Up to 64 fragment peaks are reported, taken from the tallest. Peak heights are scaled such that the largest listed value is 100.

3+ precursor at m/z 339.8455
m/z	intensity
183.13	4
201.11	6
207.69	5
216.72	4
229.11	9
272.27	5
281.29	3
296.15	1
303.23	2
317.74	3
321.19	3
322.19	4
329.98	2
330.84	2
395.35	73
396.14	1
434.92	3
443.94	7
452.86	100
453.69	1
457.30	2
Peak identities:
m/z 281.29: y4++
m/z 395.35: y6++ +LD
m/z 452.86: y7++ +D
m/z 201.11: a2
m/z 229.11: b2 or b4++
Call: LDLDEEKR
How sure: very strong
Mods: none | Mass error: +0.8 ppm | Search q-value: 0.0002 | From protein: YidE/YbjL duplication domain-containing protein (FQA18_16880, A0A558G4W7) | Measured neutral mass: 1016.515 Da | Residues whose order the peaks leave open: L3-D4, E5-R8

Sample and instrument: The material is from Haloferax volcanii. Proteolysis: trypsin. Fragment spectra were generated by CID and measured on LTQ Orbitrap Velos. Fragment m/z values are accurate only to about 0.5.